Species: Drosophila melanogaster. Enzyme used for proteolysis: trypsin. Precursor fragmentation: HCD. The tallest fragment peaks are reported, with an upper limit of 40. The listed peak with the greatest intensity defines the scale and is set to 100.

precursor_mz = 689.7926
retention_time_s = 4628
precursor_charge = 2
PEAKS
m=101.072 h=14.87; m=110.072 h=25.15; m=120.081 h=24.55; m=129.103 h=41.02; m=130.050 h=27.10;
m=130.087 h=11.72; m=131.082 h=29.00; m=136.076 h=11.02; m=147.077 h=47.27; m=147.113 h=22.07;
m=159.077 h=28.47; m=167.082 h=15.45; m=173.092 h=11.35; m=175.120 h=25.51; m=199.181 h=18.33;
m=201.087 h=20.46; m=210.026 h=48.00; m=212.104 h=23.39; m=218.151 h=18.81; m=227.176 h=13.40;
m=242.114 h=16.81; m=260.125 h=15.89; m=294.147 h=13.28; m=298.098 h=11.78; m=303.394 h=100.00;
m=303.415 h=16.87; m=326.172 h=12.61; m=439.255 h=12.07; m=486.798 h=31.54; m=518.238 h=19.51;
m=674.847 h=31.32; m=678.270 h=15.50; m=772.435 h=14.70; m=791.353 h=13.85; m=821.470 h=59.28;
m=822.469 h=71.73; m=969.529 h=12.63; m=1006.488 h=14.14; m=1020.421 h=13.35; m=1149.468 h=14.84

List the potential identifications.
1. ASAEDNLC[Carbamidomethyl]HSFQ (99%)

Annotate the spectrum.
immonium Q: 101.072
immonium H: 110.072
immonium F: 120.081
y1-NH3: 130.050
a2: 131.082
y1: 147.077
b2: 159.077
b3-H2O: 212.104
y2: 294.147
y4: 518.238
y5: 678.270
y6: 791.353
y8: 1020.421
y9: 1149.468